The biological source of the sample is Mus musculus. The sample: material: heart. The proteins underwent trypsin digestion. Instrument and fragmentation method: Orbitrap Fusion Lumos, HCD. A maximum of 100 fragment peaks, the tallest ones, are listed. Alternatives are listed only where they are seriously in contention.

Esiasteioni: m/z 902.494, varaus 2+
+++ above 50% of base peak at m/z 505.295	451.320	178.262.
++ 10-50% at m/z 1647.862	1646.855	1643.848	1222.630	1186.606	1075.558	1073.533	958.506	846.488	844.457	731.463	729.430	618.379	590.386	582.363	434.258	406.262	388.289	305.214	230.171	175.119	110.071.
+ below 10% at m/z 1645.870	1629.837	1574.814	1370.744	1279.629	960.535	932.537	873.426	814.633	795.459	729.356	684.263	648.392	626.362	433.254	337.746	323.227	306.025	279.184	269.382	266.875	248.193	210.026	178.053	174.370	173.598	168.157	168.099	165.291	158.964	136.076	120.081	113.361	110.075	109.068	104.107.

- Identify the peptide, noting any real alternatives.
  {"(tmtpro)-EAILDNDFMK(tmtpro)": 0.99}

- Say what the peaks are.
  120.081: Imm-F
305.214: tag ion
406.262: a1
434.258: b1
451.320: y1
505.295: b2
582.363: y2
590.386: a3
618.379: b3
729.430: y3
731.463: b4
844.457: y4
846.488: b5
932.537: a6
958.506: y5
960.535: b6
1073.533: y6
1075.558: b7
1186.606: y7
1222.630: b8
1370.744: y9

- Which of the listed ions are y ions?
  y1, y2, y3, y4, y5, y6, y7 and y9.